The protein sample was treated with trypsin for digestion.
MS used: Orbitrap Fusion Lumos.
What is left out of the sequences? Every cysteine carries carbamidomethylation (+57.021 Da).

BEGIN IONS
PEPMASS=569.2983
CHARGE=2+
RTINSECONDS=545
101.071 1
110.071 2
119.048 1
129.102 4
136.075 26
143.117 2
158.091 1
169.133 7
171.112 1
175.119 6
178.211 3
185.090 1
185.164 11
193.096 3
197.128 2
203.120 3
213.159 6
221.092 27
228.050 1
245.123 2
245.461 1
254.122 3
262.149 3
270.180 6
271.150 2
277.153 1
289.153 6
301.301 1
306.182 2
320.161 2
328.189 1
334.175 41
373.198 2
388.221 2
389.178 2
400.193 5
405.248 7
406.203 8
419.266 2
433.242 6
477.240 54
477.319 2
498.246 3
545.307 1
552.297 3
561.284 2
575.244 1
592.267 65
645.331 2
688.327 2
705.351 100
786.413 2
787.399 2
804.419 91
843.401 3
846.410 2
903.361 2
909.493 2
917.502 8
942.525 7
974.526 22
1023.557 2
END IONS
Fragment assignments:
ion	m/z
y7	705.35
y8	804.42
y6	592.27
y5	477.24
b3	334.18
b2	221.09
immonium Y	136.08
y10	974.53
int IV-CO	185.16
y4	406.20
y9	917.50
a4	405.25
b4	433.24
int IV	213.16
y1	175.12
int GIV	270.18
a2	193.10
y2	262.15
y2-NH3	245.12
int GI-CO	143.12
y4-NH3	389.18
y8-NH3	787.40
y7-NH3	688.33
a3	306.18
y8-H2O	786.41
y6-NH3	575.24
int GI	171.11
y1-NH3	158.09
Best candidate: YGIVLDAGSSR
How sure: 0.99
Mods: none | Mass error: -0.5 ppm | Explained intensity: 86% | Backbone bonds with an ion: 9 of 10 | Order taken from the database: G8-S9